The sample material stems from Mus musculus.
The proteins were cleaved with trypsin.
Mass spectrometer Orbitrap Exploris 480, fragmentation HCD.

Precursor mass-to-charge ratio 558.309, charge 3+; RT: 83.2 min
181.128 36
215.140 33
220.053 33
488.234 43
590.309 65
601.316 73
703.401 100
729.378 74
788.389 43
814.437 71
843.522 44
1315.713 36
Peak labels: internal LT = 215.140 | b4 = 488.234 | y5 = 590.309 | b5 = 601.316 | y6 = 703.401 | b6 = 729.378 | y7-NH3 = 814.437
Plausible peptides:
1. KETELQLQLTDNLK (fairly confident)
Monoisotopic mass: 1671.9043 Da
Share of listed intensity explained: 71%
Bond coverage: 5 of 13
From protein: FK506-binding protein 15 (Fkbp15, Q6P9Q6)
Residues: 663-676
Species: Mus musculus
Measured neutral mass: 1671.905 Da
Residues the ladder does not order: K1-E4, L7-Q8, T10-K14